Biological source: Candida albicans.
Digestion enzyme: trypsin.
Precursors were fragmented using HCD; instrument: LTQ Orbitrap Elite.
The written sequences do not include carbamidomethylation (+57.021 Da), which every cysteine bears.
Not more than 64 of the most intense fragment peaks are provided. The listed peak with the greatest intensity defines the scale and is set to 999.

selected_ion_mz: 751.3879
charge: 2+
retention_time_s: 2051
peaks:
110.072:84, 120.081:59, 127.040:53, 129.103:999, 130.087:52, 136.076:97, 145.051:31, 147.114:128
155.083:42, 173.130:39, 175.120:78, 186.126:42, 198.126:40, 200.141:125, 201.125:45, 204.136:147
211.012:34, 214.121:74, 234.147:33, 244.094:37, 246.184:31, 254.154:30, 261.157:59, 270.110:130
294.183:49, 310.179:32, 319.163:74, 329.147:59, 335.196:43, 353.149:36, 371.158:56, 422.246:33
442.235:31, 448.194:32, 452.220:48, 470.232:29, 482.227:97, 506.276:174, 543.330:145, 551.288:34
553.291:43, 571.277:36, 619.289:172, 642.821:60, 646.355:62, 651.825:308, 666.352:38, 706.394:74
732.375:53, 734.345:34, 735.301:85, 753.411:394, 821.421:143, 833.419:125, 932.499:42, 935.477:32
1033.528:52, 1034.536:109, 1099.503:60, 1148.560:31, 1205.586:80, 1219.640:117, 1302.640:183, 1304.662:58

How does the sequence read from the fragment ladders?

A precursor at m/z 751.3879 with charge 2+ means a neutral mass of 1500.761 Da.

y ions: C-terminus first, starting mass water plus a proton (19.018):
y1 147.114: +128.096 = K
y2 204.136: +57.022 = G
y3 319.163: +115.027 = D
y4 482.227: +163.064 = Y
y5 619.289: +137.062 = H
y6 732.375: +113.086 = L/I
y7 833.419: +101.044 = T
y8 932.499: +99.080 = V
y9 1033.528: +101.029 = T
y10 1148.560: +115.032 = D
y11 1205.586: +57.026 = G
y12 1302.640: +97.054 = P
Delta (MH+ - last y): 199.13 = maybe A + K; order not shown

Together the steps give [199.13 Da]PGDTVTLHYDGK, with each open stretch written as its mass. Each L may be isoleucine.

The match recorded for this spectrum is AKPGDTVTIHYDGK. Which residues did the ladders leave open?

199.13 = AK (calculated 199.132)
Its calculated mass is 1500.757 Da, and the precursor gives 1500.761.

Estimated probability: 99%
Peak labels: 147.114 y(1)+ +K | 204.136 y(2)+ +G | 319.163 y(3)+ +D | 482.227 y(4)+ +Y | 619.289 y(5)+ +H | 732.375 y(6)+ +I | 833.419 y(7)+ +T | 932.499 y(8)+ +V | 1033.528 y(9)+ +T | 1148.560 y(10)+ +D | 1205.586 y(11)+ +G | 1302.640 y(12)+ +P | 651.825 y(12)++ | 200.141 b(2)+ +AK | 129.103 y(1)-H2O+ | 130.087 y(1)-NH3+ | 186.126 y(2)-H2O+ | 642.821 y(12)-H2O++ | 452.220 b(5)-NH3+ | 270.110 int. PGD | 371.158 int. PGDT | 571.277 int. PGDTVT | 110.072 imm. H | 136.076 imm. Y